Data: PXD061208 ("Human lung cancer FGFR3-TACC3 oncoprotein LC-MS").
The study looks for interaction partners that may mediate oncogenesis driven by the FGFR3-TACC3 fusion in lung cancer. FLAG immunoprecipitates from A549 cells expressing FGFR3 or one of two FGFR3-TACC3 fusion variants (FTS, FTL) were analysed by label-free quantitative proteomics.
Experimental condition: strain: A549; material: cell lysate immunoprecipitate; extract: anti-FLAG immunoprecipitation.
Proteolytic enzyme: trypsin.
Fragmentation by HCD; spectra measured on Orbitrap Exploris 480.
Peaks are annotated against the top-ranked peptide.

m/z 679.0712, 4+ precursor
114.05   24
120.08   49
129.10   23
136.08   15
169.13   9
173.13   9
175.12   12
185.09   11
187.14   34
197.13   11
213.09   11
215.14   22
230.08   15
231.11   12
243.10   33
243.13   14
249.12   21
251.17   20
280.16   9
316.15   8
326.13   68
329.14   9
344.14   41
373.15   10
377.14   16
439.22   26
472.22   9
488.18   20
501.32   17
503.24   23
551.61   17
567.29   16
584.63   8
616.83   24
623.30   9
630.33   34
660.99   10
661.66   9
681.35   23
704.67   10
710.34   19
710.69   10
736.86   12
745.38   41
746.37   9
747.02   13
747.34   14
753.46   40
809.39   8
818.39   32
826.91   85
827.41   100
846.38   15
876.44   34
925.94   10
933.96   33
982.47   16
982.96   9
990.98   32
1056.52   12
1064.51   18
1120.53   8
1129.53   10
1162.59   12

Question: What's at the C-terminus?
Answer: R, that is, arginine.

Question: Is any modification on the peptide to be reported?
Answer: Yes. On the peptide: acetylation on the N-terminus.

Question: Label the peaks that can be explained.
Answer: 175.12 = y1 | 501.32 = y4 | 251.17 = y4²⁺ | 503.24 = y9²⁺ | 567.29 = y10²⁺ | 616.83 = y11²⁺ | 681.35 = y12²⁺ | 745.38 = y13²⁺ | 826.91 = y14²⁺ | 551.61 = y14³⁺ | 876.44 = y15²⁺ | 584.63 = y15³⁺ | 933.96 = y16²⁺ | 990.98 = y17²⁺ | 660.99 = y17³⁺ | 1064.51 = y18²⁺ | 114.05 = b1 | 243.10 = b2 | 344.14 = b3 | 736.86 = y13-NH3²⁺ | 818.39 = y14-NH3²⁺ | 982.47 = y17-NH3²⁺ | 1120.53 = y19-NH3²⁺ | 326.13 = b3-H2O | 439.22 = b4-H2O | 846.38 = b14-NH3²⁺ | 316.15 = a3 | 187.14 = int(TL-CO) | 197.13 = int(TL-H2O) | 215.14 = int(TL) | 230.08 = int(ND) | 243.13 = int(LE) | 329.14 = int(NDV) | 377.14 = int(FND) | 120.08 = imm. F | 136.08 = imm. Y | 827.41 = y14²⁺ M+1

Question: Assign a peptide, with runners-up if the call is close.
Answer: {"(ac)-AETLEFNDVYQEVKGSMNDGRLR": "very strong"}